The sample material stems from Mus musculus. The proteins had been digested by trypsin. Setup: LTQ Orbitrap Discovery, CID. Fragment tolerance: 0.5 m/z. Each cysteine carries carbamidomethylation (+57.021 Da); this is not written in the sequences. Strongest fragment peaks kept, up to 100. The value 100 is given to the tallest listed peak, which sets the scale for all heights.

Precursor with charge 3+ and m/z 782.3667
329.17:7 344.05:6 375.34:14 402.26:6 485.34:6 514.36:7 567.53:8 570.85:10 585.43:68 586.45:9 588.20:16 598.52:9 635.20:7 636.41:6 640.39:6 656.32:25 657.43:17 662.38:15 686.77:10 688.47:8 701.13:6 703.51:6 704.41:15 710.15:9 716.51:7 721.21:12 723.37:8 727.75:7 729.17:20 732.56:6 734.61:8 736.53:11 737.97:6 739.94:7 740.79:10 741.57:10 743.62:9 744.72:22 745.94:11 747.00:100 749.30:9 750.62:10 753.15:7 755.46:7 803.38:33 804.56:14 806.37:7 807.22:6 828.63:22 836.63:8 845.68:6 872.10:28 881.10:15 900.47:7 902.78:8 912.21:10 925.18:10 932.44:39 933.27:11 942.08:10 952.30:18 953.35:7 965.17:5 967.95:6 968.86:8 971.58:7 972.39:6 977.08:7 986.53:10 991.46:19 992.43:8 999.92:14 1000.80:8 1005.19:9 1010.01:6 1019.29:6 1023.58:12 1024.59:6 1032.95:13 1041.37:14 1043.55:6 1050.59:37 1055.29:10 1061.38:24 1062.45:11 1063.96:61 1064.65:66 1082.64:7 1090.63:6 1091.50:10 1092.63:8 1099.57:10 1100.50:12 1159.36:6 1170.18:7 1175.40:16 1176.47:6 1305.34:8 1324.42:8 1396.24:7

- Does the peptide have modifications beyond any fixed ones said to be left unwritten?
  Yes. Present: dioxidation on W1 and oxidation on M14.

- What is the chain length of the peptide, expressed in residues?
  20 amino acid residues.

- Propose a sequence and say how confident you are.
  W[Dioxidation]KAANEAGYFNEEM[Oxidation]APIEVK
Est. probability: 90%

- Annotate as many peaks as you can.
  m/z 585.43: y5
m/z 1063.96: y19++
m/z 932.44: y8
m/z 1050.59: b18++
m/z 803.38: y7 or b7
m/z 872.10: y15++ or b15-H2O++
m/z 656.32: y6
m/z 1061.38: y9
m/z 1175.40: y10
m/z 588.20: y10++
m/z 881.10: b15++
m/z 999.92: y18++
m/z 1041.37: b18-H2O++
m/z 375.34: y3
m/z 1023.58: b9
m/z 933.27: y8 isotope
m/z 1062.45: y9 isotope
m/z 743.62: y12++
m/z 586.45: y5 isotope
m/z 1024.59: b9 isotope
m/z 1176.47: y10 isotope
m/z 1043.55: y9-H2O

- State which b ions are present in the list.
  b9, b15 and b18.